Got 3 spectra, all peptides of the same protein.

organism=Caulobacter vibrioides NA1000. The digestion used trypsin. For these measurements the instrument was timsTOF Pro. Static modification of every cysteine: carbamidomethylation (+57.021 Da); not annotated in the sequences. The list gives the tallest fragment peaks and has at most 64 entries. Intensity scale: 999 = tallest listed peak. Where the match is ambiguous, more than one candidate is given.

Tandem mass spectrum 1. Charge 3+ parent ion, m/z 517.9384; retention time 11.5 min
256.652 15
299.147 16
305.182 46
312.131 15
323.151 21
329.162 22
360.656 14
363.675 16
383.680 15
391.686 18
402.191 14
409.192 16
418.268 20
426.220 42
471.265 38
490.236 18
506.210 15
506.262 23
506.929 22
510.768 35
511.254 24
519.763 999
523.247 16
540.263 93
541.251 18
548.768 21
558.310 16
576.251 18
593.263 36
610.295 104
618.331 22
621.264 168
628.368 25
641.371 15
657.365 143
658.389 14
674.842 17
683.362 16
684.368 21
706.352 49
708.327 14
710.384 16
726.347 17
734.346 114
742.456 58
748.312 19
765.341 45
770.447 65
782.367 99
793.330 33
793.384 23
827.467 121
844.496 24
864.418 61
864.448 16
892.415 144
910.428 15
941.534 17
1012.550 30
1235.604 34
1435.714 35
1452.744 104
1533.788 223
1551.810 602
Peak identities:
391.686: y7 2+
409.192: y3-NH3
426.220: y3
471.265: b10 2+
511.254: y10-H2O 2+
523.247: y4-NH3
540.263: y4
548.768: y11 2+
657.365: b7
674.842: y13-NH3 2+
683.362: y13 2+
708.327: y6-NH3
742.456: a8
765.341: y7-NH3
770.447: b8
782.367: y7
827.467: b9
941.534: b10
1012.550: b11
1235.604: y12-NH3
1435.714: y14-NH3
1452.744: y14
1551.810: precursor
Matches:
1) VSIRGSGIGNANHNR	confident

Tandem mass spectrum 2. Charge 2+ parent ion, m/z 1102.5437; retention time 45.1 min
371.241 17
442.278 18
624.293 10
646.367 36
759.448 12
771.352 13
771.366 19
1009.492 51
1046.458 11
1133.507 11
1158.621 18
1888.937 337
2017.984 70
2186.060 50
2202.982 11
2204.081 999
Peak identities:
371.241: y3
442.278: y4
624.293: b6
646.367: y6
759.448: y7
771.366: b7
1009.492: y19 2+
1046.458: b10
1133.507: b11
1158.621: y11
1888.937: y18
2017.984: y19
2204.081: precursor
Matches:
1) SVEPPNFGSMSPTNIGFAPVR	confident

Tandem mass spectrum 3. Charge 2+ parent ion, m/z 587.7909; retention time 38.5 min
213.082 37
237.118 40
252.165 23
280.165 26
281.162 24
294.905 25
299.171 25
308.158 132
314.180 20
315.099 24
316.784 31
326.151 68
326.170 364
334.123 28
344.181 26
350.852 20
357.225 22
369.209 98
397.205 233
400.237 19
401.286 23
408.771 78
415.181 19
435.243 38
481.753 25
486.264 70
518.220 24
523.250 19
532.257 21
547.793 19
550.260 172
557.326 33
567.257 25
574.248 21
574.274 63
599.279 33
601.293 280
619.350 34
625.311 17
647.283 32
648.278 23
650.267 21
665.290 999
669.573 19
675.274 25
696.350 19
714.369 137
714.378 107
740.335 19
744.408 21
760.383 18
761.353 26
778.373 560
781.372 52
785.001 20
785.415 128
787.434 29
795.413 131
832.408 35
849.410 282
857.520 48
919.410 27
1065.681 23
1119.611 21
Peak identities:
308.158: b3-H2O
326.170: b3
369.209: a4
397.205: b4
415.181: internal ALDD
435.243: y3
481.753: y8 2+
486.264: y4-CH4SO
532.257: y4-H2O
550.260: y4
601.293: y5-CH4SO
625.311: b6
647.283: y5-H2O
648.278: y5-NH3
665.290: y5
714.378: y6-CH4SO
740.335: b7
761.353: y6-NH3
778.373: y6
785.415: y7-CH4SO
849.410: y7
Matches:
1) [Gln->pyro-Glu]-QTLALDDM[Oxidation]LR	confident

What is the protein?
TonB dependent receptor (CCNA_03615, A0A0H3CDK2).

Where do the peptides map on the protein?
QTLALDDMLR (78-87), VSIRGSGIGNANHNR (104-118), SVEPPNFGSMSPTNIGFAPVR (465-485).

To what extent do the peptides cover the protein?
7% of the protein: 46 of 686 residues.